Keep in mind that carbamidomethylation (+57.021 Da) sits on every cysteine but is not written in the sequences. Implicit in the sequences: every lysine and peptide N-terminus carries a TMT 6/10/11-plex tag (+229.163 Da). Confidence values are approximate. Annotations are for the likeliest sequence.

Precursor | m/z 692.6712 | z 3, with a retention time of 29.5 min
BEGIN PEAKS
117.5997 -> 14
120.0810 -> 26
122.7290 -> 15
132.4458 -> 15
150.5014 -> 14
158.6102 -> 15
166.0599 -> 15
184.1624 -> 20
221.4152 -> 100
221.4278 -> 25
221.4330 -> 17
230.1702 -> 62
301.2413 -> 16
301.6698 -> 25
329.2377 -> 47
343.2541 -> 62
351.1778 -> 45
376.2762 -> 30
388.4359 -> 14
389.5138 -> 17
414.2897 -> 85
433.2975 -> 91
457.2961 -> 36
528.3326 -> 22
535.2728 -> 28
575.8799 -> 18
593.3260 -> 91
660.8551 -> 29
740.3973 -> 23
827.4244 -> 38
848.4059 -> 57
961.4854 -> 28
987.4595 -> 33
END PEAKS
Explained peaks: 376.2762 (y1 +K), 433.2975 (y2 +G), 593.3260 (y3 +C), 740.3973 (y4 +F), 827.4244 (y5 +S), 987.4595 (y6 +C), 535.2728 (b3 +GTM[+15.9949]), 848.4059 (b6 +PSE), 961.4854 (b7 +L), 120.0810 (imm. F), 230.1702 (tag ion)
Candidate: GTM[+15.9949]PSELQCSFCGK
Certainty: 99%
Modified residues: oxidation on M3 | Calculated mass: 2074.9892 Da | Error: +1.3 ppm | Explained intensity: 43% | Bond coverage: 9 of 13 | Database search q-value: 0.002 | Protein's organism: Oceanidesulfovibrio marinus | Precursor neutral mass: 2074.992 Da

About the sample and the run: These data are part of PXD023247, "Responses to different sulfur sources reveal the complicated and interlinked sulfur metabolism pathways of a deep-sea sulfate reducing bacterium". Species: Oceanidesulfovibrio marinus. The sample: run type: fraction series; strain: CS1; material: cells. Digest: trypsin. The fragmentation method was HCD, and the measurements were made on Q Exactive Plus.